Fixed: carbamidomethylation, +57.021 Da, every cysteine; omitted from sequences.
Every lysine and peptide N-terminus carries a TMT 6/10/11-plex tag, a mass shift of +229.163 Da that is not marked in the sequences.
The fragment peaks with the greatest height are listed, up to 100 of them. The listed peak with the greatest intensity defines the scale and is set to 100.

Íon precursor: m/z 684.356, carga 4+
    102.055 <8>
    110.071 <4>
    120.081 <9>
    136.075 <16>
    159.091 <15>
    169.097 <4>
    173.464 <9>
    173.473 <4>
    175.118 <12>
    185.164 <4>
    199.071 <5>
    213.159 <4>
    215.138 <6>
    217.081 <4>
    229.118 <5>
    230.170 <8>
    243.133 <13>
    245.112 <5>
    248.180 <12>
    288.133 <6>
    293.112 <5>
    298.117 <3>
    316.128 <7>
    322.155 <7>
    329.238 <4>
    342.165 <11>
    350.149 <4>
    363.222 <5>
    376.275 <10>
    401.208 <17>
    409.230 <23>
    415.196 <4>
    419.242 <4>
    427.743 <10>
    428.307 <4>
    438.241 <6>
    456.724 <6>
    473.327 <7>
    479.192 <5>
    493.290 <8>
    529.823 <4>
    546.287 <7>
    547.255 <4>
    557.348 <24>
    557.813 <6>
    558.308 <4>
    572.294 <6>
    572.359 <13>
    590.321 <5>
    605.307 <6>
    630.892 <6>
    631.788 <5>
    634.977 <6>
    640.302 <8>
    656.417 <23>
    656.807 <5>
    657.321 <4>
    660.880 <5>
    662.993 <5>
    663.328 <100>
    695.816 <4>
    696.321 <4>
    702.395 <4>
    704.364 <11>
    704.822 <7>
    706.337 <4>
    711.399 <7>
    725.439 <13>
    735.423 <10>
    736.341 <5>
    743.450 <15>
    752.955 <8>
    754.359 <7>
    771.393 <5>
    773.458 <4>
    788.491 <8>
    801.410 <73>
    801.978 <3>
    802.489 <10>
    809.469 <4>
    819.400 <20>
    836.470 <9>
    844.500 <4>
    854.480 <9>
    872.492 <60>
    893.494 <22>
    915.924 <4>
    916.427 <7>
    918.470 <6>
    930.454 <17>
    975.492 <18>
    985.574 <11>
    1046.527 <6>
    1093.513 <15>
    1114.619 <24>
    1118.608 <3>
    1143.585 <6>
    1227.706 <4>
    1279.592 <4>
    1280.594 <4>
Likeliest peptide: VVEVSELELVEWYEPGTHPHR
Confidence: 99%
Next best: none
Elemental formula: C122[13C]4H189N30[15N]O37
Matched intensity: 55%
Backbone bonds with an ion: 18 of 20
Taxon: Chaetomium thermophilum
Observed mass: 2733.395 Da
Residues whose order the peaks leave open: G16-T17, P19-H20
Fragment matches: Imm-E = 102.055; Imm-H = 110.071; Imm-Y = 136.075; Imm-W = 159.091; y1 = 175.118; internal-LV-CO = 185.164; internal-SE-H2O = 199.071; internal-LV = 213.159; internal-EL-CO = 215.138; internal-SE = 217.081; internal-VE = 229.118; intact tag = 230.170; internal-EL = 243.133; internal-EW-CO = 288.133; internal-YE = 293.112; internal-EW-H2O = 298.117; internal-EW = 316.128; internal-WY-CO = 322.155; b1 = 329.238; internal-WY = 350.149; y7++ = 401.208; y3 = 409.230; internal-VEW = 415.196; b2 = 428.307; y8-H2O++ = 456.724; internal-EWY = 479.192; y4 = 546.287; b3 = 557.348; y10-NH3++ = 631.788; y10++ = 640.302; b4 = 656.417; y11-H2O++ = 695.816; y11-H2O++ 13C = 696.321; y6 = 704.364; y11++ = 704.822; b5-H2O = 725.439; b5 = 743.450; y12++ = 754.359; y7 = 801.410; a6 = 844.500; b6-H2O = 854.480; b6 = 872.492; y8 = 930.454; b7 = 985.574; y9 = 1093.513; b8 = 1114.619; b9 = 1227.706; y10 = 1279.592; y10 13C = 1280.594

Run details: This one is from Thermochaetoides thermophila. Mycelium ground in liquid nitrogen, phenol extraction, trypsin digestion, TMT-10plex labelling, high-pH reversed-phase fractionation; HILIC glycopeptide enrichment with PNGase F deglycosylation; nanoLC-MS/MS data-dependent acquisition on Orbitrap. Recorded for this sample: strain: CGMCC 3.17990; material: mycelium; medium: CCM medium; time: 3 days growth; temperature: 30, 50 and 55 °C mixed in one TMT set; fraction: 9. Proteolysis was carried out with trypsin. Measured on Q Exactive Plus (HCD).